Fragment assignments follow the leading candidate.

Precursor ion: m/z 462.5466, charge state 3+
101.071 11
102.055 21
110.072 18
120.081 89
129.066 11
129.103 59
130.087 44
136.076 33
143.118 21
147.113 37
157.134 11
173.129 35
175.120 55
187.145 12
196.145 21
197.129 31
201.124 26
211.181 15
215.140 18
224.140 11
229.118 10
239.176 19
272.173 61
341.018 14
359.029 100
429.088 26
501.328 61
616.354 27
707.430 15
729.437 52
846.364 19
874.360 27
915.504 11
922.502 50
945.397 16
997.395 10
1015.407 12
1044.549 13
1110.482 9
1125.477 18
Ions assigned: 147.113 -> y1 +K, 1110.482 -> b10, 129.103 -> y1-18, 130.087 -> y1-17, 1125.477 -> y10-18, 874.360 -> b8-18, 945.397 -> b9-18, 102.055 -> a1, 215.140 -> a2, 101.071 -> immonium Q, 120.081 -> immonium F
Candidates, best first: {"ELGSLPQEAFEK and a calcium ion in place of two protons (+37.947 Da), position not fixed by the fragments": "unlikely, 35%"}
Observed mass: 1384.618 Da

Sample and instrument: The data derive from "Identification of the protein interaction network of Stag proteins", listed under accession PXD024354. The sample was obtained from Homo sapiens. Recorded for this sample: strain: HCT116 RAD21-mAID-mClover OsTIR1; material: chromatin-bound protein immunoprecipitate. Protein cleavage by trypsin. Note that the instrument was Q Exactive. Fragments with a clear isotope pattern were recalculated as singly charged ions.